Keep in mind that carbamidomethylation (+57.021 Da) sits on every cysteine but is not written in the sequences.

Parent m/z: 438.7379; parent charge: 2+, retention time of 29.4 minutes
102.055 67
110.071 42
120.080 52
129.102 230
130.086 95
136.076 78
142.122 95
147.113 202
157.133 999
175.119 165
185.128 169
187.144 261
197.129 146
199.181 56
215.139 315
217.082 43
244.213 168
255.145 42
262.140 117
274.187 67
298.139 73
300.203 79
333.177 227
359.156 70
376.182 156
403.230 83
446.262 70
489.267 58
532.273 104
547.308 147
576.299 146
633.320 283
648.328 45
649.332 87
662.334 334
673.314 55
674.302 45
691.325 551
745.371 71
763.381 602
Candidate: ITDTIGEK (prob. 99%)
Modifications: none | Calculated mass: 875.4600 Da | Intensity explained: 41% | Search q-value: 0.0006 | Protein match: Ras guanine nucleotide exchange factor, putative (EHI_092420, C4LV04) | Residues: 64-71 | Organism: Entamoeba histolytica
Interpreted peaks:
102.055 67 immonium E
110.071 42 ?
120.080 52 ?
129.102 230 y1-H2O
130.086 95 y1-NH3
136.076 78 ?
142.122 95 ?
147.113 202 y1
157.133 999 ?
175.119 165 ?
185.128 169 ?
187.144 261 a2
197.129 146 b2-H2O
199.181 56 ?
215.139 315 b2
217.082 43 ?
244.213 168 ?
255.145 42 ?
262.140 117 ?
274.187 67 ?
298.139 73 ?
300.203 79 ?
333.177 227 y3
359.156 70 ?
376.182 156 ?
403.230 83 ?
446.262 70 y4
489.267 58 ?
532.273 104 ?
547.308 147 y5
576.299 146 ?
633.320 283 ?
648.328 45 ?
649.332 87 ?
662.334 334 y6
673.314 55 ?
674.302 45 ?
691.325 551 ?
745.371 71 y7-H2O
763.381 602 y7
Likely interfering peptide: AIDSLNDK [z=2] - 185.128: b2, 262.140: y2, 376.182: y3, 489.267: y4, 576.299: y5, 691.325: y6

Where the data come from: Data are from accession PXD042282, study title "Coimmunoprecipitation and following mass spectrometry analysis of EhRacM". The material is from Entamoeba histolytica HM-1:IMSS. The proteins underwent trypsin digestion. Acquisition instrument: Orbitrap Fusion Lumos.